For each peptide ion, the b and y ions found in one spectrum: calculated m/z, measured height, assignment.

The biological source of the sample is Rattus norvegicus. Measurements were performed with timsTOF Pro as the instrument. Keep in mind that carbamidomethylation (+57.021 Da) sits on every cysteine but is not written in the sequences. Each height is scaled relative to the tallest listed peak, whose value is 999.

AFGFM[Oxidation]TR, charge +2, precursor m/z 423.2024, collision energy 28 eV
(276.1666, 201) y2
(423.2020, 293) y3
(423.2027, 201) b4
(570.2704, 353) y4
(627.2919, 999) y5
(774.3604, 381) y6

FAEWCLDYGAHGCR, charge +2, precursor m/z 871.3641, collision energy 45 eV
(219.1128, 505) b2
(348.1554, 554) b3
(392.1711, 999) y3
(529.2300, 481) y4
(534.2347, 560) b4
(600.2671, 134) y5
(657.2886, 682) y6
(694.2654, 225) b5
(807.3494, 292) b6
(820.3519, 158) y7
(922.3763, 67) b7
(935.3788, 353) y8
(1048.4629, 110) y9
(1085.4397, 329) b8
(1208.4935, 286) y10
(1350.5571, 280) b11
(1394.5729, 299) y11

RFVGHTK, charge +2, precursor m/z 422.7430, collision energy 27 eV
(248.1605, 321) y2
(385.2194, 133) y3
(403.2452, 345) b3
(442.2408, 290) y4
(460.2667, 999) b4
(541.3093, 423) y5
(597.3256, 972) b5
(688.3777, 227) y6
(698.3733, 270) b6

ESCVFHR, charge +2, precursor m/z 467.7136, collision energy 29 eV
(312.1779, 672) y2
(377.1125, 339) b3
(459.2463, 617) y3
(558.3147, 808) y4
(718.3453, 999) y5
(805.3774, 469) y6

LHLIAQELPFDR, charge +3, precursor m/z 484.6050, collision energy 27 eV
(290.1459, 887) y2
(364.2343, 674) b3
(437.2143, 824) y3
(477.3184, 575) b4
(534.2671, 999) y4
(548.3555, 599) b5
(647.3511, 737) y5
(676.4141, 500) b6
(776.3937, 674) y6
(805.4567, 762) b7
(918.5407, 687) b8
(975.4894, 462) y8

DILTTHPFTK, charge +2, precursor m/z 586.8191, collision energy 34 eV
(229.1183, 960) b2
(248.1605, 951) y2
(443.2500, 553) b4
(492.2816, 708) y4
(629.3406, 271) y5
(681.3566, 999) b6
(730.3882, 727) y6
(831.4359, 572) y7
(944.5200, 582) y8
(1026.5255, 427) b9

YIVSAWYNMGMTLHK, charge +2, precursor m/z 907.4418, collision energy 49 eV
(277.1547, 945) b2
(284.1717, 419) y2
(376.2231, 580) b3
(397.2558, 794) y3
(463.2551, 437) b4
(498.3035, 544) y4
(534.2922, 375) b5
(629.3439, 606) y5
(686.3654, 606) y6
(720.3715, 89) b6
(817.4059, 999) y7
(931.4488, 321) y8
(1094.5122, 633) y9
(1280.5914, 562) y10
(1316.5802, 187) b11
(1351.6285, 518) y11
(1438.6606, 98) y12
(1537.7290, 250) y13

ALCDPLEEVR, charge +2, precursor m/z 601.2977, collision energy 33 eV
(274.1874, 350) y2
(345.1591, 270) b3
(403.2299, 385) y3
(460.1860, 494) b4
(532.2725, 580) y4
(557.2388, 258) b5
(645.3566, 442) y5
(670.3229, 287) b6
(742.4094, 999) y6
(857.4363, 655) y7
(1017.4670, 580) y8

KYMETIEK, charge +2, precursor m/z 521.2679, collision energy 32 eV
(276.1554, 842) y2
(292.1656, 725) b2
(389.2395, 470) y3
(423.2061, 225) b3
(490.2871, 568) y4
(552.2487, 715) b4
(619.3297, 519) y5
(653.2963, 548) b5
(750.3702, 999) y6
(766.3804, 362) b6
(895.4230, 460) b7
(913.4335, 607) y7

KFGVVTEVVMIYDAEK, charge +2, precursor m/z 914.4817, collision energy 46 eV
(432.2605, 873) b4
(462.2195, 941) y4
(531.3289, 999) b5
(625.2828, 126) y5
(632.3766, 609) b6
(738.3668, 436) y6
(761.4192, 678) b7
(860.4876, 253) b8
(869.4073, 735) y7
(959.5560, 126) b9
(968.4758, 241) y8
(1067.5442, 539) y9
(1196.5868, 528) y10
(1203.6805, 907) b11
(1297.6344, 103) y11
(1396.7029, 413) y12